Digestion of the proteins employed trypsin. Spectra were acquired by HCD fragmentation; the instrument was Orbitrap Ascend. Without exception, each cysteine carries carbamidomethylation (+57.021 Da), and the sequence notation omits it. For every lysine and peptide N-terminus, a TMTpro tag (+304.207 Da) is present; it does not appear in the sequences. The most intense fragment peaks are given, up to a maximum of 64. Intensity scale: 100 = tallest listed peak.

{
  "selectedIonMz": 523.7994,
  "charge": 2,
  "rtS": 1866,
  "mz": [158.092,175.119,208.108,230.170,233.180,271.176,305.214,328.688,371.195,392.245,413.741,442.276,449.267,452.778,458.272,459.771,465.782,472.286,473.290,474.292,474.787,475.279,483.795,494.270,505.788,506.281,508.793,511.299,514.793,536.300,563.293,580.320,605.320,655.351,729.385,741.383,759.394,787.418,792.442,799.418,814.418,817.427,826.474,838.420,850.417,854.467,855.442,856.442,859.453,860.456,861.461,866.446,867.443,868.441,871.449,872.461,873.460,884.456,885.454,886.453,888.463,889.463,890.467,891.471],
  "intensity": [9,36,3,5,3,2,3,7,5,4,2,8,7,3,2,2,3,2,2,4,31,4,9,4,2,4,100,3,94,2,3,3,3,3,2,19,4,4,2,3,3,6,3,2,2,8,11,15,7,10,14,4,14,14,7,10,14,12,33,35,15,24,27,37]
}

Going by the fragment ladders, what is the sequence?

Converting the precursor at m/z 523.7994 (2+) to neutral mass gives 1045.584 Da.

y series, reading in from the C-terminus, initial value water plus a proton (19.018):
y1 175.119: +156.101 = R
y 442.276: +267.157 = a gap of unknown composition
y 511.299: +69.023 = S(-18.01)
y 655.351: +144.052 = perhaps G + S (order unknown)
Difference between MH+ and the last y ion: 391.24 = S with the terminal +304.21

b series, reading in from the N-terminus, initial value a proton (1.007):
b1 392.245: +391.238 = S with the terminal +304.21
b2 449.267: +57.022 = G
b3 536.300: +87.033 = S
b4 605.320: +69.020 = S(-18.01)
b6 759.394: +154.074 = perhaps G + P (order unknown)
Final b -> MH+ less water: 269.19 = perhaps L/I + R (order unknown)

The complement of y 175.119 lies 113.09 from b 759.394: L/I

So far the sequence reads SGSS[Dehydrated][gap 154.074]LR, with masses in place of the unread parts. L stands for leucine or isoleucine, which have the same mass.

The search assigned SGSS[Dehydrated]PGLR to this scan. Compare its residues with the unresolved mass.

PG weighs 154.074, for the gap of 154.074.
Peptide mass: 1045.584 Da (calculated).

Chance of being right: 0.90
Peak assignments:
158.09  y1-NH3
175.12  y1
271.18  y2-NH3
305.21  whole tag
392.25  b1
442.28  y4
449.27  b2
494.27  y5-NH3
511.30  y5
514.79  parent-H2O++
536.30  b3
580.32  y6-H2O
605.32  b4
655.35  y7
741.38  b6-H2O
759.39  b6
854.47  b7-H2O